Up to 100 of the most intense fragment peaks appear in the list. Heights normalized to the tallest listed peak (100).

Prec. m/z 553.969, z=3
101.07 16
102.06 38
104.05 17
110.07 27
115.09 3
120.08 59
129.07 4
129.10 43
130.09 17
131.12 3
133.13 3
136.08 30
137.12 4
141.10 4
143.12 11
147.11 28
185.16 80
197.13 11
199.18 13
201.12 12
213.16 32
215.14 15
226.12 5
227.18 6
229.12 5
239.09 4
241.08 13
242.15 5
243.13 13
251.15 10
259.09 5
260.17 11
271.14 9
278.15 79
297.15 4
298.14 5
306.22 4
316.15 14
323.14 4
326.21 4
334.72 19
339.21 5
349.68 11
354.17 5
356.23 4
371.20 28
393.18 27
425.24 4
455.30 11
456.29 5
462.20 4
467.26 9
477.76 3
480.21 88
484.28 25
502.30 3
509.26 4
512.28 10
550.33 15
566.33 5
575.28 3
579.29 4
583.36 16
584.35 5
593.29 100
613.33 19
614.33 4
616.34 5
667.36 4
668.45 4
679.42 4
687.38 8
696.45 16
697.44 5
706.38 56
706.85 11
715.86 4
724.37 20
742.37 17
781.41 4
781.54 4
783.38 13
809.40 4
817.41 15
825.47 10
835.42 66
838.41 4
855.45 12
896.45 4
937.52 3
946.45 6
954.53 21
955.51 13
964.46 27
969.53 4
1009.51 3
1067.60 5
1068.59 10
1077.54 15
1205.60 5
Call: KVLNQLEELLSDMK (very strong)
PTMs: none
Calculated mass: 1658.8913 Da
Share of listed intensity explained: 64%
Backbone bonds with an ion: 10 of 13
Observed mass: 1658.885 Da
Annotated peaks: y1 (147.11); y2 (278.15); y3 (393.18); y4 (480.21); y5 (593.29); y5++ (297.15); y6 (706.38); y7 (835.42); y8 (964.46); y9 (1077.54); y10 (1205.60); b4 (455.30); b5 (583.36); b6 (696.45); b7 (825.47); b8 (954.53); b8++ (477.76); b9 (1067.60); y1-H2O (129.10); y1-NH3 (130.09); y4-H2O (462.20); y5-H2O (575.28); y7-H2O (817.41); y8-H2O (946.45); b5-NH3 (566.33); b6-NH3 (679.42); int(VL-CO) (185.16); int(LL-CO) (199.18); int(LS) (201.12); int(VL) (213.16); int(LE-CO) (215.14); int(LL) (227.18); int(EE-H2O) (241.08); int(QL) (242.15); int(LE) (243.13); int(EE) (259.09); int(LSD-H2O) (298.14); int(LSD) (316.15); Q immonium (101.07); E immonium (102.06); M immonium (104.05)

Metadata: Species sampled: Homo sapiens. The sample: extract: diGly (K-epsilon-GG) ubiquitin remnant enrichment; method: triplex SILAC (light/medium/heavy), basic reversed-phase fractionation, Q Exactive; silac mix: light lenalidomide 1 uM, medium lenalidomide 0.1 uM, heavy DMSO; fraction: 6. Fragmentation type: HCD.